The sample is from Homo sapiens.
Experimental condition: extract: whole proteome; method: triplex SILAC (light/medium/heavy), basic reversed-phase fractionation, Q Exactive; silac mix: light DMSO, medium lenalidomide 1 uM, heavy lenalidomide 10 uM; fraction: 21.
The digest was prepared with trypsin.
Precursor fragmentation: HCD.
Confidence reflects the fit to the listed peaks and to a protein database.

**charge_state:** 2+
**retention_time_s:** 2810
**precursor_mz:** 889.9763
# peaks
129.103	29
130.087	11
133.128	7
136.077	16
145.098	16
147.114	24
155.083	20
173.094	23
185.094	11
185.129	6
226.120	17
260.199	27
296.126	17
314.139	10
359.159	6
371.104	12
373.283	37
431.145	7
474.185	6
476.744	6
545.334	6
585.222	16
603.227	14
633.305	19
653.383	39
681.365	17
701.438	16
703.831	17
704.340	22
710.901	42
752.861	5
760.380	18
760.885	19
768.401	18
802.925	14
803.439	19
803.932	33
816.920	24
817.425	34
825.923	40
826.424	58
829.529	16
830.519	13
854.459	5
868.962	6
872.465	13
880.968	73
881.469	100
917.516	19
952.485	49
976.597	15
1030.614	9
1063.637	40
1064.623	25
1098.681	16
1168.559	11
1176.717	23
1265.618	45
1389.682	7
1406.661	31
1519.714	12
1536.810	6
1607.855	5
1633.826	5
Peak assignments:
y1-H2O 129.103
y1-NH3 130.087
a2 145.098
y1 147.114
b2-H2O 155.083
b2 173.094
b3-H2O 226.120
y2 260.199
b4 359.159
y3 373.283
int ADDE 431.145
b5 474.185
y5 545.334
b6-H2O 585.222
b6 603.227
y11++ 653.383
y6 701.438
b13++ 703.831
y12++ 710.901
b14++ 760.380
b14++ 13C 760.885
y13++ 768.401
y14++ 803.932
b15++ 816.920
b15++ 13C 817.425
y7 829.529
y15++ 854.459
p-H2O++ 880.968
p-NH3++ 881.469
y8 976.597
y9 1063.637
y10 1176.717
b13 1406.661
Interpretation: ATADDELSFKRGDILK
ID confidence: almost certain, 99%
Mods: none
Precursor error: +9.6 ppm
Protein: Growth factor receptor-bound protein 2 (GRB2, P62993)
Protein's organism: Homo sapiens
Measured neutral mass: 1777.938 Da